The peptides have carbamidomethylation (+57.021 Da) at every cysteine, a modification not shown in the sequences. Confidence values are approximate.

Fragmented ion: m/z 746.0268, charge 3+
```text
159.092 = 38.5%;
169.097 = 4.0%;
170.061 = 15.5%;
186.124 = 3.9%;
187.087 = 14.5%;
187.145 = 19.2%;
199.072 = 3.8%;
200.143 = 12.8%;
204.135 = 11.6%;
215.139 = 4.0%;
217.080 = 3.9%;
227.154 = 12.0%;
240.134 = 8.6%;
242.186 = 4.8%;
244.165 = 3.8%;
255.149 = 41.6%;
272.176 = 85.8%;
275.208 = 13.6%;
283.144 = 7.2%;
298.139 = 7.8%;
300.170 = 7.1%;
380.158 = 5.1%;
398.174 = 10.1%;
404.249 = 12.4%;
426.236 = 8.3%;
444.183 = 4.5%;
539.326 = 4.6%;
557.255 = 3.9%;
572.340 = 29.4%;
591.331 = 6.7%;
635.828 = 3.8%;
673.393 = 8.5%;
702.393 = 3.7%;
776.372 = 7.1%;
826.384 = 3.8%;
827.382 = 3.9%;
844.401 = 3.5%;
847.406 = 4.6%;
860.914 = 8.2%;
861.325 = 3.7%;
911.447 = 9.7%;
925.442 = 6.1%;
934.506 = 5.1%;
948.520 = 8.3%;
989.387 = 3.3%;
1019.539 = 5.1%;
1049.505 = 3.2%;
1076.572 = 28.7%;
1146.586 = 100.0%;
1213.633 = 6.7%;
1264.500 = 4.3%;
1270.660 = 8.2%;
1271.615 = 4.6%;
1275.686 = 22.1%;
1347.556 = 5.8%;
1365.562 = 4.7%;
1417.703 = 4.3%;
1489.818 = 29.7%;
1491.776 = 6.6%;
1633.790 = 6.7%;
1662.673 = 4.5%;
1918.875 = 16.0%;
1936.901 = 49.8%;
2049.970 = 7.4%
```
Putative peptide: WIDTSSEFGHGAFQTPAEKK, probability 0.99
Modified residues: none
Chemical formula: C101H146N26O32
Explained intensity: 48%
Bonds covered: 15 of 19
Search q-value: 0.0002
Protein: Large ribosomal subunit protein uL3 (BJF96_g443, A0A2J8CI74)
Protein positions: 359-378
Species: Verticillium dahliae
Observed mass: 2235.059 Da
Peaks accounted for:
- W immonium, 159.092
- internal-PA, 169.097
- internal-DT-H2O, 199.072
- internal-DT, 217.080
- a2, 272.176
- y2, 275.208
- internal-PAE, 298.139
- b2, 300.170
- y3, 404.249
- internal-PAEK, 426.236
- y5, 572.340
- y12(2+), 635.828
- y6, 673.393
- y16(2+), 860.914
- y17(2+), 911.447
- y8, 948.520
- y9, 1019.539
- y10, 1076.572
- y11, 1213.633
- y12, 1270.660
- y13, 1417.703
- y15, 1633.790
- y18-H2O, 1918.875
- y18, 1936.901
- y19, 2049.970

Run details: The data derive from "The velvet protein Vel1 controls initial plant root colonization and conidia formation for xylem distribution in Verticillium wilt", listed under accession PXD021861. Biological source: Verticillium dahliae JR2. Recorded for this sample: strain: JR2; material: mycelium; medium: potato dextrose medium; time: 72 h growth; extract: GFP-Trap affinity pull-down. Protein digestion was performed with trypsin. Analysis was carried out on Q Exactive HF. The software merged each recognised isotope cluster into one peak at charge 1.